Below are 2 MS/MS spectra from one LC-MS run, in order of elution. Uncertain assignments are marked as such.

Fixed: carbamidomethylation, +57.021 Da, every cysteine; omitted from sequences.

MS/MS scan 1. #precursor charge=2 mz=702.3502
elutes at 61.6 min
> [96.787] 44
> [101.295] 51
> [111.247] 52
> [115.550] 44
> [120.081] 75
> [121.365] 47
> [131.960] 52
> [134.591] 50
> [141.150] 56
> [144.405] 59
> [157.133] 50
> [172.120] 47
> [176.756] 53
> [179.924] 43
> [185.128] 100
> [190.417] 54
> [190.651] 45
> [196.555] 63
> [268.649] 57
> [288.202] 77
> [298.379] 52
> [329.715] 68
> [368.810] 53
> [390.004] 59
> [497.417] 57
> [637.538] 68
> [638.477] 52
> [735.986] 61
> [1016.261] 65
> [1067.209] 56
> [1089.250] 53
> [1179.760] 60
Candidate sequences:
  IALGGVCDQSDIR [45%]
Matched peaks: a2 157.133; b2 185.128; y2 288.202

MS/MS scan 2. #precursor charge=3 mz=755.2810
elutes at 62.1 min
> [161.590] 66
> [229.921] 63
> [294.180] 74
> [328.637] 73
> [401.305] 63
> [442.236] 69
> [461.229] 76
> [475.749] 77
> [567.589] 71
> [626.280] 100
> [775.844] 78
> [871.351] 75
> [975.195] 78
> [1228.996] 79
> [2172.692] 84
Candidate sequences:
  MCDGVPDCTDGWDEGPHCR [60%]
Matched peaks: y5 626.280

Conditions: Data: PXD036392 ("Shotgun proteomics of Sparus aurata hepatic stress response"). The sample comes from Sparus aurata. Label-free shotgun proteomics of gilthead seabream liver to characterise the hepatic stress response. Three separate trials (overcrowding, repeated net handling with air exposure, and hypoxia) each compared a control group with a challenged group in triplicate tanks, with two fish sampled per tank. Conditions of this sample: material: liver; trial: net handling; time: 45 days. Protease: trypsin. The spectra were recorded on Q Exactive.